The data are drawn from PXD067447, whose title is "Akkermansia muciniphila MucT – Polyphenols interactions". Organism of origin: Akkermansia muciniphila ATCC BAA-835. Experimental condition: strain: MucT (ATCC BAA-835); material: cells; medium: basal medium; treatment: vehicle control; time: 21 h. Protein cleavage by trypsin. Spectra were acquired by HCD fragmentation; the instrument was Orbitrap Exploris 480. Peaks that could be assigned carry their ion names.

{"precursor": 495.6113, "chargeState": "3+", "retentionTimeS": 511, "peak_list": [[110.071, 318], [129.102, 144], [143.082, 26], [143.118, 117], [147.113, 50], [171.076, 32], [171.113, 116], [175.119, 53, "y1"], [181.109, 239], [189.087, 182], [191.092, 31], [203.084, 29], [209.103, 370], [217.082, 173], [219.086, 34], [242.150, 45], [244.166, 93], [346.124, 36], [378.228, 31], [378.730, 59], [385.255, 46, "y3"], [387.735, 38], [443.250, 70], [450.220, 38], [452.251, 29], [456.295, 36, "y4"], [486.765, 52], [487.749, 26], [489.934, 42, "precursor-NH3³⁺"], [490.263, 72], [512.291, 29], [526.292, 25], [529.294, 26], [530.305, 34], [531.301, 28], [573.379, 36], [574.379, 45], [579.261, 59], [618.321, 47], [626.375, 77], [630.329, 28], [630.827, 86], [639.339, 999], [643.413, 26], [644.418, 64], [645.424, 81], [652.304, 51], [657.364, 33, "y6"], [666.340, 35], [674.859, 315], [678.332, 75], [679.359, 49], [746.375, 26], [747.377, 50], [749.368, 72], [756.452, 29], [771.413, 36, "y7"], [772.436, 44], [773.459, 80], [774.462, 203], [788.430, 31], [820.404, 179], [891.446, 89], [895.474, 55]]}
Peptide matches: {"KEQSKLNSNAPIR": "90%"}
Modified residues: none
Elemental formula: C62H109N21O21
Share of listed intensity explained: 4%
Bonds covered: 5 of 12
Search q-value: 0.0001
Source protein: Uncharacterized protein (Amuc_0222, B2UMB6)
Protein positions: 22-34
Taxon: Akkermansia muciniphila